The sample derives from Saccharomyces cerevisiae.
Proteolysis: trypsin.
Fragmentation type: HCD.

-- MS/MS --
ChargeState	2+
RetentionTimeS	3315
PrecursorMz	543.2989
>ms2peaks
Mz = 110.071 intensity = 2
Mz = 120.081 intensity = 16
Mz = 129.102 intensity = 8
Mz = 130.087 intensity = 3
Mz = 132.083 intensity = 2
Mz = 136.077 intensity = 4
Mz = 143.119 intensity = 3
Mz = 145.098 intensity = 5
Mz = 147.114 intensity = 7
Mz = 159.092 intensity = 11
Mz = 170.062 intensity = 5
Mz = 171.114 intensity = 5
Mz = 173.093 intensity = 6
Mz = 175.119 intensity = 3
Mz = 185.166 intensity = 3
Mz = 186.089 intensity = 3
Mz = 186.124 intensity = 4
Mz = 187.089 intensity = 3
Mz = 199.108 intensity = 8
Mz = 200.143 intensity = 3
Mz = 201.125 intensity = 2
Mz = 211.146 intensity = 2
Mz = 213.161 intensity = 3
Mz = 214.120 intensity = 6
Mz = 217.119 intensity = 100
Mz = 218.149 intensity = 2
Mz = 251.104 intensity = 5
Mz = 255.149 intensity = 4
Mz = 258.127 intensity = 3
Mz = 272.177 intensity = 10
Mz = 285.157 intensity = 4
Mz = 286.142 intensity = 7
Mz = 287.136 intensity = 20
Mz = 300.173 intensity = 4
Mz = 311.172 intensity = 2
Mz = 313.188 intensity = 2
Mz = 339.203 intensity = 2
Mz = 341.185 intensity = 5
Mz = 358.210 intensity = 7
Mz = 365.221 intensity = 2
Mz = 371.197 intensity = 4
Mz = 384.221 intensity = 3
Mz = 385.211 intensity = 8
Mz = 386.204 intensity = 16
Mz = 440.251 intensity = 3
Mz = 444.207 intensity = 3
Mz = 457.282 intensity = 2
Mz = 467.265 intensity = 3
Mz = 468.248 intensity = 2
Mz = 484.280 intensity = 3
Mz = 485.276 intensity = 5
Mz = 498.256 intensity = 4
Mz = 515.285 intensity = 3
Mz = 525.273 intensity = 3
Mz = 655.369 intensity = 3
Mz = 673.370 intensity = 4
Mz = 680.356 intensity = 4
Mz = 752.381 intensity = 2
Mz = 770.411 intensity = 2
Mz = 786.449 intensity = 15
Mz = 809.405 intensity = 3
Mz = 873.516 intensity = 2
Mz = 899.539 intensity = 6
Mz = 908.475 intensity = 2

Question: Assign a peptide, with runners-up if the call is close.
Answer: TANVVGLDVPT
Probability: 99%
Close rivals: -

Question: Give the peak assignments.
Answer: 217.119 [y2], 287.136 [b3], 386.204 [b4], 385.211 [internal VGLD], 199.108 [y2-H2O], 358.210 [a4], 286.142 [internal GLD], 173.093 [b2], 214.120 [internal NV], 485.276 [b5], 145.098 [a2], 171.114 [internal GL], 285.157 [internal ANV], 186.124 [internal NV-CO], 186.089 [internal AN], 525.273 [b6-NH3], 143.119 [internal GL-CO], 467.265 [b5-H2O], 457.282 [a5], 468.248 [b5-NH3], 770.411 [b8], 313.188 [internal NVV]

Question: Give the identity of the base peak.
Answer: The peak at m/z 217.119 is the ion y2, which here means the last 2 residues (PT), charge 1+.

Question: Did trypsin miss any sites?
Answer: Zero.

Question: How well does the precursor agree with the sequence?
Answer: theoretical_mz=543.2955; error=+6.3 ppm.

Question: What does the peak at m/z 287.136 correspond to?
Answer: m/z 287.136 is due to b3, that is, the first 3 residues (TAN), charge 1+.